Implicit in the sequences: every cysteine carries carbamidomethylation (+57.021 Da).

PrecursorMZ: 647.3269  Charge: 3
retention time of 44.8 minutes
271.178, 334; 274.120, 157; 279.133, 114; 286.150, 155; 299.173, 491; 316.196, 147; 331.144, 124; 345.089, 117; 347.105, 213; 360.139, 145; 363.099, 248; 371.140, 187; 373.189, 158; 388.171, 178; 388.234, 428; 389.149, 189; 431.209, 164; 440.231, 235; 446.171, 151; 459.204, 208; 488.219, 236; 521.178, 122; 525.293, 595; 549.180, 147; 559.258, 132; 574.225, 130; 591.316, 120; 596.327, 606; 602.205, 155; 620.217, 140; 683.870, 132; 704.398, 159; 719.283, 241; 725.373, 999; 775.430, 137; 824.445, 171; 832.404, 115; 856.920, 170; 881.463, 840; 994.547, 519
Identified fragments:
a4: 271.178
internal SW: 274.120
b4: 299.173
internal VAC: 331.144
internal CDS-H2O: 345.089
internal ACD: 347.105
internal CDS: 363.099
internal DSW-H2O: 371.140
internal SWV: 373.189
y3: 388.234
internal DSW: 389.149
a5: 431.209
internal VACD: 446.171
b5: 459.204
internal DSWV: 488.219
y4: 525.293
internal CDSW: 549.180
y5: 596.327
y12++: 683.870
y6: 725.373
y7: 824.445
y15++: 856.920
y8: 881.463
y9: 994.547
First choice: AGVACDSWVLGVEAHNVR - 99%
Mods: only the fixed ones | Theoretical neutral mass: 1938.9370 Da | Mass error: +11.2 ppm | Intensity explained: 76% | Backbone bonds with an ion: 11 of 17 | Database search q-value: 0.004 | Protein match: Stem 28 kDa glycoprotein (LOC123449954, A0A8I6YBA2) | Position in protein: 59-76 | Taxon: Hordeum vulgare | Measured neutral mass: 1938.959 Da | Stretches of unproven order: A1-V3, S7-V9, N16-R18

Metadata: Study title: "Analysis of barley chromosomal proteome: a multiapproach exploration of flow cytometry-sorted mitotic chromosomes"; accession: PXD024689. Organism: Hordeum vulgare. Conditions of this sample: strain: Morex. The sample was digested using trypsin. Tandem mass spectra were obtained on maXis.